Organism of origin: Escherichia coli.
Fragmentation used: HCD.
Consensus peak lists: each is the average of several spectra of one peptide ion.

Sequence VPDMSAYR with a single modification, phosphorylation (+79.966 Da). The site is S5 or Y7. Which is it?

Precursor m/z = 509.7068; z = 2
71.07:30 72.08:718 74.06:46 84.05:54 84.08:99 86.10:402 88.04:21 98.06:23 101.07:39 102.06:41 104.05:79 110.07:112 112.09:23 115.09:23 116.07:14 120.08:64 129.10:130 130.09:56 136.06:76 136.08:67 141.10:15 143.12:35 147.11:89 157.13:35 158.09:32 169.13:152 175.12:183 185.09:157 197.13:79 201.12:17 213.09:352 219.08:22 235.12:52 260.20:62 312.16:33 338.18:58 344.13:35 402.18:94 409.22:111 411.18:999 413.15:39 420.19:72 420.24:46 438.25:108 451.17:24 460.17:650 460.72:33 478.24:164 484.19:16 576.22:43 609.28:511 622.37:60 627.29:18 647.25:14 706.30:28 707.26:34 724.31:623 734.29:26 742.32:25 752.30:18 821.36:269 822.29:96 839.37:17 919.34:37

Looking at y2 at 338.18 and y3 at 409.22, the match is with S5, not with Y7. The location is S5: VPDMS(ph)AYR.

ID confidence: 99%
What each peak is:
72.08	V immonium
88.04	D immonium
104.05	M immonium
112.09	R-NH3 immonium
136.08	Y immonium
158.09	y1-NH3
169.13	a2
175.12	y1
185.09	int. PD-CO
197.13	b2
213.09	int. PD
312.16	b3
338.18	y2
344.13	int. PDM
409.22	y3
411.18	y7-H3PO4^2+
451.17	y7-H2O^2+
460.17	y7^2+
460.72	precursor-H3PO4^2+
478.24	y4-H3PO4
576.22	y4
609.28	y5-H3PO4
707.26	y5
724.31	y6-H3PO4
821.36	y7-H3PO4
822.29	y6
919.34	y7